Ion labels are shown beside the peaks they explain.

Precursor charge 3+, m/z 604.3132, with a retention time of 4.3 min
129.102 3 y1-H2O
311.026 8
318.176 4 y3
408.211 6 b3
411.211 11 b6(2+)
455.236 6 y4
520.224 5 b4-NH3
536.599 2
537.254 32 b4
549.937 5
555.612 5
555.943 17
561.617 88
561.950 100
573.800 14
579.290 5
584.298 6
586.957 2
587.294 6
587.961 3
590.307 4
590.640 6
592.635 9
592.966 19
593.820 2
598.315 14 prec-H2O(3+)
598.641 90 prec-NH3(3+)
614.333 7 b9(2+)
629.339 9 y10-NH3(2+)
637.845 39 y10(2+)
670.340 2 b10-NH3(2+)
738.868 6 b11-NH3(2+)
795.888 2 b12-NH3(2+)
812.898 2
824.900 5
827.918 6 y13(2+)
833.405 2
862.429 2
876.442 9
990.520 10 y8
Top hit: RNHEQRHIREHNGK (confidence 99%)
Elemental formula: C73H119N33O22 | Monoisotopic mass: 1809.9207 Da | Error: -1.6 ppm | Intensity explained: 44% | Taxon: Homo sapiens | Observed mass: 1809.918 Da

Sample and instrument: The sample under study is from Homo sapiens. Conditions of this sample: strain: U2OS; treatment: hydroxyurea; time: 24 h; extract: His10-SUMO-2 conjugate purification (denaturing). Cleaved with trypsin. MS/MS fragmentation: HCD.